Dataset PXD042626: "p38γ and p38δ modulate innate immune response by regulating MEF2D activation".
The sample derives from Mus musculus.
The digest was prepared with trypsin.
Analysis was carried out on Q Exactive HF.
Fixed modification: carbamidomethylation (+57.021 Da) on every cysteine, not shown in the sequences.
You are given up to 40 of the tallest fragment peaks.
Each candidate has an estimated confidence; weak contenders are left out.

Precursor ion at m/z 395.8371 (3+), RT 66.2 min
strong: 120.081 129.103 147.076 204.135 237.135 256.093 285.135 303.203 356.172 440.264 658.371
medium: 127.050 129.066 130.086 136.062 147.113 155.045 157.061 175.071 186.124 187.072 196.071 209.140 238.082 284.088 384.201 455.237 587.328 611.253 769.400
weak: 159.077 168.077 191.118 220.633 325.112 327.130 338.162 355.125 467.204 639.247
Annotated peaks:
147.113	y1
204.135	y2
303.203	y3
440.264	y4
220.633	y4^2+
587.328	y5
658.371	y6
175.071	b2
129.103	y1-H2O
130.086	y1-NH3
186.124	y2-H2O
769.400	y7-H2O
157.061	b2-H2O
147.076	a2
159.077	internal-GE-CO
187.072	internal-GE
209.140	internal-HV-CO
237.135	internal-HV
285.135	internal-FH
356.172	internal-AFH
384.201	internal-FHV
455.237	internal-AFHV
120.081	immonium F
Assignment: SSS[Phospho]GEAFHVGK
Confidence in the match: low
Also possible: SS[Phospho]SGEAFHVGK (very low); S[Phospho]SSGEAFHVGK (very low)
Observed mass: 1184.489 Da